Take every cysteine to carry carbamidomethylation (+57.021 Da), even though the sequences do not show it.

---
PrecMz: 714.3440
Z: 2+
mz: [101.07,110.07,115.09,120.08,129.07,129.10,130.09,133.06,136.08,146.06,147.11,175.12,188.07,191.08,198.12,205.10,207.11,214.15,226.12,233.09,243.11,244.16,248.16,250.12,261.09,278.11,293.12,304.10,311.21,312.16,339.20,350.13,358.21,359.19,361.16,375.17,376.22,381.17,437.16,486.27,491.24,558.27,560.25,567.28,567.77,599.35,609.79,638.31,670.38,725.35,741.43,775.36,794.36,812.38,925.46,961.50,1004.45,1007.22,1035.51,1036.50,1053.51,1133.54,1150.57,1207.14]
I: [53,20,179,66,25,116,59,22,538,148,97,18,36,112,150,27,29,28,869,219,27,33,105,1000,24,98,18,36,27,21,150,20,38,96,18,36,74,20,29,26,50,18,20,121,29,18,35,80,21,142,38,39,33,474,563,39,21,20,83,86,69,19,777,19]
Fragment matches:
147.11,y1
248.16,y2
376.22,y3
491.24,y4
638.31,y5
725.35,y6
812.38,y7
925.46,y8
1053.51,y9
1150.57,y10
278.11,b2
375.17,b3
129.10,y1-H2O
130.09,y1-NH3
358.21,y3-H2O
359.19,y3-NH3
794.36,y7-H2O
1035.51,y9-H2O
1036.50,y9-NH3
1133.54,y10-NH3
567.28,y10-NH3++
261.09,b2-NH3
250.12,a2
198.12,PQ-CO internal
226.12,PQ internal
339.20,PQI internal
101.07,imm Q
120.08,imm F
136.08,imm Y
First choice: NYPQISSFDQTK - 99%
PTMs: none
Calculated monoisotopic mass: 1426.6729 Da
Source protein: Uncharacterized protein (DASC09_041820, A0AAV5QQH1)
Residues: 81-92
Observed mass: 1426.673 Da

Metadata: Species of origin: Saccharomycopsis capsularis. Cells scraped from sporulation plates; PreOmics iST lysis, reduction, alkylation, LysC/trypsin digestion, with or without iST fractionation; C18 nanoLC (60 or 180 min) on Q Exactive, data-dependent top-12 HCD. Experimental condition: strain: CBS 5064; material: cells; treatment: sporulation conditions; medium: YM agar; time: 24 days at 25 °C. Proteins were proteolysed with trypsin. Data acquired on Q Exactive. The software merged each recognised isotope cluster into one peak at charge 1.